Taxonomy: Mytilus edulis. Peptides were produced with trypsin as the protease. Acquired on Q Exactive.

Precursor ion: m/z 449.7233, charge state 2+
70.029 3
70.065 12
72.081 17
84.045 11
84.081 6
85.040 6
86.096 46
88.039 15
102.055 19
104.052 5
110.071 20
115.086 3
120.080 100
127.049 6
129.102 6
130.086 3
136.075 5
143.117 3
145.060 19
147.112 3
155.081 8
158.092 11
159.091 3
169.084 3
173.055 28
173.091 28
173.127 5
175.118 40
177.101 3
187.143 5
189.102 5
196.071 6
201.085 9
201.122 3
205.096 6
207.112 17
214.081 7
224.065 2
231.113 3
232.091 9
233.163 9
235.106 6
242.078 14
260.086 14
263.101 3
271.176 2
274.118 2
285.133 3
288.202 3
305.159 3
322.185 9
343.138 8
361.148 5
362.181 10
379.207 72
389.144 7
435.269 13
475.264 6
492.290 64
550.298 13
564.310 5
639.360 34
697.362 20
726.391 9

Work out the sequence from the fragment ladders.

Neutral mass 897.432 Da (precursor m/z 449.7233, 2+).

From a start of water plus a proton (19.018), the y ions read from the C-terminal end:
y1 175.118: +156.100 = R
y2 322.185: +147.067 = F
y3 379.207: +57.022 = G
y4 492.290: +113.083 = L/I
y5 639.360: +147.070 = F
y6 726.391: +87.031 = S
MH+ exceeds the last y ion by 172.05, corresponding to maybe D + G; order not shown

b series, N-terminal end first, starting from the mass of a proton (1.007):
b2 173.055: +172.048 = maybe D + G; order not shown
b3 260.086: +87.031 = S

Sequence with mass gaps: {172.048}SFLGFR. Read L as L or I.

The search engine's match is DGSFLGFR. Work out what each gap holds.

172.048 Da is DG, whose residues add up to 172.048.
Its calculated mass is 897.434 Da, and the precursor gives 897.432.

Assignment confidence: almost certain, 99%
Identified fragments: immonium L/I 86.096 | a1 88.039 | immonium F 120.080 | a2 145.060 | y1-NH3 158.092 | b2 173.055 | y1 175.118 | GF-CO internal 177.101 | GF internal 205.096 | SF-CO internal 207.112 | a3 232.091 | SF internal 235.106 | b3-H2O 242.078 | b3 260.086 | y2-NH3 305.159 | y2 322.185 | y3-NH3 362.181 | y3 379.207 | b4-H2O 389.144 | y4-NH3 475.264 | y4 492.290 | y5 639.360 | y6 726.391